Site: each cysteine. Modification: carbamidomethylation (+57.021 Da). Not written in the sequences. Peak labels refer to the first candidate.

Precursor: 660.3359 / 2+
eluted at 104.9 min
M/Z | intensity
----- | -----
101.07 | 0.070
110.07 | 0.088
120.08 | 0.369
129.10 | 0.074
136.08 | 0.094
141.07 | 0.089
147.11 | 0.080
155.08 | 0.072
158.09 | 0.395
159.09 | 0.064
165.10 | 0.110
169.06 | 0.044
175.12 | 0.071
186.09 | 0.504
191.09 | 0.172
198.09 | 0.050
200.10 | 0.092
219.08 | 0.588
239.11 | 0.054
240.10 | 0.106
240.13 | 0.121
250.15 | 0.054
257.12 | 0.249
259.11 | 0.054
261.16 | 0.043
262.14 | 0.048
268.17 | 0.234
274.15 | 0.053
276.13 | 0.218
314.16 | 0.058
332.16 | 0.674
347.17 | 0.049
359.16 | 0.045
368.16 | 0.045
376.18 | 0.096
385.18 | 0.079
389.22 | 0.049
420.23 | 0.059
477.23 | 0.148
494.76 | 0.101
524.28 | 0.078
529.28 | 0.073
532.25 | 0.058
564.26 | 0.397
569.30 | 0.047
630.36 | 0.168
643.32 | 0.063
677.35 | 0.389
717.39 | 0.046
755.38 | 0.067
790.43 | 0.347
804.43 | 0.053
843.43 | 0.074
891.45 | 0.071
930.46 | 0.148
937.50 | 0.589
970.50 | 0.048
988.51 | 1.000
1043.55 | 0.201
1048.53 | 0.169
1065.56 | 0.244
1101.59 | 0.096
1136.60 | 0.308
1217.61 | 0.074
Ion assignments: 147.11 = y1, 420.23 = y3, 630.36 = y5, 717.39 = y6, 804.43 = y7, 891.45 = y8, 988.51 = y9, 494.76 = y9^2, 1101.59 = y10, 219.08 = b2, 332.16 = b3, 129.10 = y1-18, 970.50 = y9-18, 155.08 = b2-64, 268.17 = b3-64, 314.16 = b3-18, 191.09 = a2, 359.16 = PSSS internal, 569.30 = PSSSPL internal, 159.09 = immonium W
Candidate sequences:
1) M(+15.99)ALPSSSPLWSK 99%
Modifications: oxidation on M1; Theoretical neutral mass: 1318.6591 Da; Intensity explained: 36%; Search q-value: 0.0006; Precursor neutral mass: 1318.657 Da; Order not shown by the fragments: M1-A2, P8-L9, W10-S11

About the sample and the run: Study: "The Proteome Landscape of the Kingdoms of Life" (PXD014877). Sample details: organism: Gallus gallus; fraction: high-pH fraction 7. Proteolytic enzyme: trypsin. Instrument and fragmentation method: Q Exactive, HCD.